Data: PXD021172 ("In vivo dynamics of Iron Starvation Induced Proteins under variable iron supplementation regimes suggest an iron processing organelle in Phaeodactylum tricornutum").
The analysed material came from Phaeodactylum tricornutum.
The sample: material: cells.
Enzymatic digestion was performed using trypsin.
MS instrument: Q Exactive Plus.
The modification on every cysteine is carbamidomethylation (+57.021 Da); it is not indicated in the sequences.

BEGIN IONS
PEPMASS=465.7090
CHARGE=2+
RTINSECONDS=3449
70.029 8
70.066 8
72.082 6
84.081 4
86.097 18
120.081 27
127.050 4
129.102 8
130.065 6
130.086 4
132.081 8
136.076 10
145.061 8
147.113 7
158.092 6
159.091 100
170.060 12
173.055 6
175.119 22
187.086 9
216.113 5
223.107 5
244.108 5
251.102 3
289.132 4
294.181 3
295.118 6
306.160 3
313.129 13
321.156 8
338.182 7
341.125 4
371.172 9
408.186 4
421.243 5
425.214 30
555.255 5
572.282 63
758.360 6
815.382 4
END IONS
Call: N[Deamidated]GWFSYR, almost certain, 98%
PTMs: deamidation on N1
Formula: C44H55N11O12
Monoisotopic mass: 929.4032 Da
Precursor error: +0.3 ppm
Matched intensity: 71%
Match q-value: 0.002
Precursor neutral mass: 929.403 Da
Residues whose order the peaks leave open: none
Fragment matches: 175.119 is y1 +R; 338.182 is y2 +Y; 425.214 is y3 +S; 572.282 is y4 +F; 758.360 is y5 +W; 815.382 is y6 +G; 173.055 is b2 +N[Deamidated]G; 158.092 is y1-17; 321.156 is y2-17; 408.186 is y3-17; 555.255 is y4-17; 371.172 is y5-17^2; 341.125 is b3-18; 145.061 is a2; 216.113 is internal GW-28; 223.107 is internal SY-28; 244.108 is internal GW; 251.102 is internal SY; 120.081 is imm F; 136.076 is imm Y; 159.091 is imm W